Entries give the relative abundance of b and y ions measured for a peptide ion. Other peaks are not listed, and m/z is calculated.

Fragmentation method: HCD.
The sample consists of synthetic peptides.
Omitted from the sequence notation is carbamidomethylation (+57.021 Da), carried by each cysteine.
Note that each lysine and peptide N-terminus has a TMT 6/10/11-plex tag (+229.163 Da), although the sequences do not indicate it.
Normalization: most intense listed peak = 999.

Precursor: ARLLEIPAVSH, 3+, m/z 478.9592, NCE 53
156.0768 ... 999 y1
229.1579 ... 220 b2++
243.1088 ... 180 y2
285.6999 ... 60 b3++
301.2073 ... 100 b1
342.2419 ... 100 b4++
406.7632 ... 579 b5++
457.3084 ... 120 b2
463.3052 ... 50 b6++
511.8316 ... 40 b7++
570.3925 ... 60 b3
683.4766 ... 100 b4
812.5192 ... 420 b5
925.6032 ... 30 b6

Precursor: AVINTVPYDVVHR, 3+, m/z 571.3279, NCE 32
175.1190 ... 70 y1
301.2073 ... 10 b1
312.1779 ... 20 y2
400.2757 ... 110 b2
411.2463 ... 30 y3
443.2325 ... 250 y7++
510.3147 ... 80 y4
513.3598 ... 180 b3
625.3416 ... 120 y5
627.4027 ... 260 b4
728.4504 ... 440 b5
788.4050 ... 100 y6
827.5188 ... 120 b6
885.4577 ... 999 y7
984.5261 ... 10 y8

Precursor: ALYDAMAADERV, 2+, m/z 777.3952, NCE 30
274.1874 ... 110 y2
301.2073 ... 190 b1
403.2299 ... 999 y3
414.2914 ... 190 b2
518.2569 ... 20 y4
577.3547 ... 100 b3
589.2940 ... 20 y5
660.3311 ... 30 y6
692.3817 ... 390 b4
718.8557 ... 130 b11++
763.4188 ... 120 b5
791.3716 ... 30 y7
862.4088 ... 320 y8
894.4592 ... 140 b6
965.4964 ... 120 b7
977.4357 ... 60 y9
1036.5334 ... 70 b8
1140.4990 ... 110 y10
1151.5604 ... 569 b9
1253.5830 ... 90 y11
1280.6030 ... 40 b10

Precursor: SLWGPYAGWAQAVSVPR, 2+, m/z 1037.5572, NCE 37
175.1190 ... 110 y1
272.1717 ... 320 y2
317.2022 ... 949 b1
371.2401 ... 70 y3
430.2863 ... 999 b2
458.2722 ... 140 y4
557.3406 ... 60 y5
616.3656 ... 450 b3
628.3777 ... 70 y6
673.3871 ... 350 b4
756.4363 ... 60 y7
770.4398 ... 30 b5
827.4734 ... 90 y8
933.5032 ... 100 b6
1004.5403 ... 90 b7
1013.5527 ... 50 y9
1061.5618 ... 140 b8
1070.5741 ... 170 y10
1141.6113 ... 90 y11
1247.6411 ... 50 b9
1304.6746 ... 20 y12
1318.6782 ... 40 b10
1401.7274 ... 140 y13
1446.7367 ... 10 b11
1458.7488 ... 210 y14
1517.7739 ... 10 b12
1644.8281 ... 70 y15

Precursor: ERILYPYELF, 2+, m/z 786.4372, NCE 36
166.0863 ... 130 y1
279.1703 ... 100 y2
359.2128 ... 30 b1
452.7763 ... 170 b5++
501.3027 ... 460 b6++
515.3139 ... 60 b2
582.8344 ... 410 b7++
628.3979 ... 30 b3
647.3557 ... 999 b8++
668.3290 ... 50 y5
703.8977 ... 140 b9++
741.4821 ... 100 b4
831.3923 ... 10 y6
904.5453 ... 260 b5
1001.5981 ... 20 b6
1164.6615 ... 100 b7
1213.6616 ... 20 y9
1293.7041 ... 270 b8
1406.7881 ... 10 b9

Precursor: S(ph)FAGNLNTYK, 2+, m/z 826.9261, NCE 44
376.2757 ... 999 y1
397.1686 ... 310 b1
539.3391 ... 569 y2
615.2741 ... 60 b3
640.3867 ... 370 y3
672.2955 ... 40 b4
754.4297 ... 300 y4
786.3385 ... 50 b5
867.5137 ... 90 y5
981.5566 ... 30 y6
1038.5781 ... 90 y7
1109.6152 ... 40 y8

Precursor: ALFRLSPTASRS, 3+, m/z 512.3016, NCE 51
106.0499 ... 30 y1
262.1510 ... 120 y2
301.2073 ... 809 b1
349.1830 ... 40 y3
359.2341 ... 120 b4++
414.2914 ... 999 b2
415.7761 ... 40 b5++
420.2201 ... 110 y4
459.2921 ... 150 b6++
521.2678 ... 180 y5
558.3423 ... 40 b8++
561.3598 ... 290 b3
593.8609 ... 20 b9++
618.3206 ... 370 y6
705.3526 ... 120 y7
717.4609 ... 20 b4
818.4366 ... 80 y8
974.5378 ... 20 y9

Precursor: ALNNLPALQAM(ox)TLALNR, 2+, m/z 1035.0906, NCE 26
175.1190 ... 130 y1
289.1619 ... 90 y2
301.2073 ... 220 b1
402.2459 ... 70 y3
414.2914 ... 250 b2
473.2831 ... 100 y4
528.3343 ... 170 b3
586.3671 ... 50 y5
642.3773 ... 290 b4
687.4148 ... 70 y6
755.4613 ... 999 b5
834.4502 ... 30 y7
852.5141 ... 30 b6
905.4873 ... 60 y8
923.5512 ... 50 b7
1036.6353 ... 120 b8
1146.6300 ... 40 y10
1164.6938 ... 50 b9
1235.7310 ... 40 b10
1314.7198 ... 390 y12
1427.8040 ... 30 y13
1541.8468 ... 20 y14
1596.8981 ... 30 b13

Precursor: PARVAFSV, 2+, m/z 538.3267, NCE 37
118.0863 ... 275 y1
205.1183 ... 999 y2
327.2230 ... 145 b1
352.1867 ... 101 y3
362.7370 ... 376 b5++
398.2601 ... 145 b2
436.2712 ... 608 b6++
479.7872 ... 854 b7++
554.3612 ... 72 b3
678.3933 ... 43 y6
724.4667 ... 130 b5
749.4304 ... 145 y7
871.5352 ... 145 b6
958.5671 ... 58 b7

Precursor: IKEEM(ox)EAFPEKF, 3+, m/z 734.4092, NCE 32
343.2543 ... 43 b1
350.7597 ... 43 b2++
375.2234 ... 261 y4++
415.2810 ... 130 b3++
448.7576 ... 87 y5++
479.8023 ... 261 b4++
523.3442 ... 174 y2
553.3200 ... 87 b5++
617.8413 ... 304 b6++
652.3867 ... 87 y3
653.3599 ... 565 b7++
726.8941 ... 521 b8++
749.4395 ... 999 y4
896.5079 ... 217 y5
967.5450 ... 87 y6

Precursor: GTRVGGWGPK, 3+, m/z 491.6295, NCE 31
237.1679 ... 371 y2++
265.6786 ... 171 y3++
272.6739 ... 114 b3++
358.7183 ... 29 y4++
376.2757 ... 428 y1
379.2296 ... 86 b6++
388.2393 ... 29 b2
465.2740 ... 29 y7++
472.2692 ... 86 b7++
473.3285 ... 999 y2
500.7799 ... 171 b8++
530.3500 ... 542 y3
549.3063 ... 57 b9++
593.8483 ... 29 y9++
716.4293 ... 86 y4
773.4507 ... 57 y5
830.4722 ... 57 y6
929.5406 ... 57 y7
1000.5526 ... 29 b8

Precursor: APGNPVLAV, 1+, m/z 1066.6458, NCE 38
189.1234 ... 20 y2
301.2073 ... 999 b1
302.2074 ... 30 y3
398.2601 ... 60 b2
455.2816 ... 150 b3
498.3286 ... 50 y5
569.3245 ... 629 b4
666.3773 ... 140 b5
765.4457 ... 160 b6
766.4457 ... 20 y8
878.5297 ... 70 b7
949.5668 ... 20 b8